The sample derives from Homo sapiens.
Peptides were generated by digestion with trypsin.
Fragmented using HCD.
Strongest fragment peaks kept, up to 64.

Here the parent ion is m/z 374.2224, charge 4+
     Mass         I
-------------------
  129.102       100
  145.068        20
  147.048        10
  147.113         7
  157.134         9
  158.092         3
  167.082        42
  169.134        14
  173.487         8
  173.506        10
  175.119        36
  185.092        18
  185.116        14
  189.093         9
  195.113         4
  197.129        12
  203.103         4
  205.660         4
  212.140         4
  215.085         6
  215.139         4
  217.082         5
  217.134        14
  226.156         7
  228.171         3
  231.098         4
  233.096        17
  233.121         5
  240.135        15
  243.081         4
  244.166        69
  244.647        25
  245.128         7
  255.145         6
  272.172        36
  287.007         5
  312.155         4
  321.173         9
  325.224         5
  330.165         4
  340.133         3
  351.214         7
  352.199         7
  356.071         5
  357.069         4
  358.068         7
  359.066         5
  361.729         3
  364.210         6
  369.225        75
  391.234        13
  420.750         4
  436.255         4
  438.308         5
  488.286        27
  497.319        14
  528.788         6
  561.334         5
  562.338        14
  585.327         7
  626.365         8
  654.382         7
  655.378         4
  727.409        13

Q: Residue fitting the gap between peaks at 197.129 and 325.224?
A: The gap comes to 128.095. The residue that fits is lysine (K), residue mass 128.095.

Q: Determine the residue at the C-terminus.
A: R (arginine).

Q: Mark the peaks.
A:
369.23 y3
272.17 y2
175.12 y1
497.32 y4
185.12 y3^2
169.13 a2
727.41 y6
197.13 b2
626.37 y5
585.33 y10^2
654.38 b6
351.21 y3-H2O
352.20 y3-NH3
528.79 y9^2
255.15 y2-NH3
364.21 y6^2
438.31 b4
325.22 b3
312.16 int LSE-H2O
420.75 y7^2
330.17 int LSE
158.09 y1-NH3

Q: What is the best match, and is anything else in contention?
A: PVKLSEITEKPPR - 99%

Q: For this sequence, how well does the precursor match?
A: We calculate m/z 374.2226, so the error is -0.6 ppm.

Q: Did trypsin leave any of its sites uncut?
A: Uncut after K3; total 1.

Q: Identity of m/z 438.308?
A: Assignment for m/z 438.308: b4, i.e. the first 4 residues (PVKL), charge 1+.

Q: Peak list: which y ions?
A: y1, y2, y3, y4, y5, y6, y7, y9 and y10.